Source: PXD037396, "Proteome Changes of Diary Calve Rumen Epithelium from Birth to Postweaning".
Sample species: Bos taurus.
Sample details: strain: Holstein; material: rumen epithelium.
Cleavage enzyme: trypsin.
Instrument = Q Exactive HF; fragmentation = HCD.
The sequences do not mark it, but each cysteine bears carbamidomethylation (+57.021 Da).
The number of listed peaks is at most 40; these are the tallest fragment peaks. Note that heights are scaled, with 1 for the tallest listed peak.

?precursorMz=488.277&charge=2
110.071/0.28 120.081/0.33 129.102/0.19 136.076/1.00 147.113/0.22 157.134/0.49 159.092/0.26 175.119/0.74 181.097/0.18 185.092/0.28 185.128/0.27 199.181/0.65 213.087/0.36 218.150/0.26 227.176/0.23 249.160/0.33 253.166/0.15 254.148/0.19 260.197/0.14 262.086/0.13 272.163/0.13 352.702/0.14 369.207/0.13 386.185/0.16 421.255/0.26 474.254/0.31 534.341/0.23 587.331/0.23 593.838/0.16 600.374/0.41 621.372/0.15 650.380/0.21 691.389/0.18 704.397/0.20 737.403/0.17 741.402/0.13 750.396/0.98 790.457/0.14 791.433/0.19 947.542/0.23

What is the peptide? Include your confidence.
ALSPAFELK
How sure: 0.99

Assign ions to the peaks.
120.081 = Imm-F | 129.102 = y1-H2O | 147.113 = y1 | 157.134 = a2 | 185.128 = b2 | 254.148 = b3-H2O | 260.197 = y2 | 272.163 = b3 | 352.702 = y6(2+) | 704.397 = y6 | 791.433 = y7

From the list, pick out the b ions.
b2 and b3.